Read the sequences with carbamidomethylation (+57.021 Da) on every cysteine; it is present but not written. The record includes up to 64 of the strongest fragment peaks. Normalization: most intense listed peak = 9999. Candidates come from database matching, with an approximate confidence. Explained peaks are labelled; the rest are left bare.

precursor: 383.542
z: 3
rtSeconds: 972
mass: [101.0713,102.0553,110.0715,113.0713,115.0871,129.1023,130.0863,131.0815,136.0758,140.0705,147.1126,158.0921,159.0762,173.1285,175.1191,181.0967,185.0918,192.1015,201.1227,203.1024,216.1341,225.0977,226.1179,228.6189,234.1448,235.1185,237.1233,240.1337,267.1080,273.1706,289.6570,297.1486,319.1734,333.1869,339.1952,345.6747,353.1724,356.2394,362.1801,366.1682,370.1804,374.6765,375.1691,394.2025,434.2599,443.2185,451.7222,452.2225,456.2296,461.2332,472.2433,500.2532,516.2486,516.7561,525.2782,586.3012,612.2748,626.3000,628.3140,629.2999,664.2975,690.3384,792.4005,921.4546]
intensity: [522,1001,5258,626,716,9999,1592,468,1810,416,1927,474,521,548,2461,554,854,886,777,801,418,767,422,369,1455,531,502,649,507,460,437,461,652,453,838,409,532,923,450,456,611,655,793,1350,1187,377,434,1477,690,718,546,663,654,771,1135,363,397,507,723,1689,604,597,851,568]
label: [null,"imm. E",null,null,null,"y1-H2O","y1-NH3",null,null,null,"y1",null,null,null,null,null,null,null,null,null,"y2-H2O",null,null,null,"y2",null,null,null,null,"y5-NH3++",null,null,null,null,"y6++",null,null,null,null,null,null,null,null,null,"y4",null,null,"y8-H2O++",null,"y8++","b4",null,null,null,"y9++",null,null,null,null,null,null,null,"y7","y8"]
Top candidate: VKEDDKSLSK
Posterior probability: 0.99
PTMs: none
Intensity explained: 39%
Taxon: Mus musculus
Precursor neutral mass: 1147.604 Da
Residues whose order the peaks leave open: D5-K6, S7-L8

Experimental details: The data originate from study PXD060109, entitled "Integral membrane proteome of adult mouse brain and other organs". Sample species: Mus musculus. Recorded for this sample: genotype: wild type; material: forebrain; extract: integral membrane fraction (carbonate-extracted); time: adult. The peptides result from digestion with trypsin.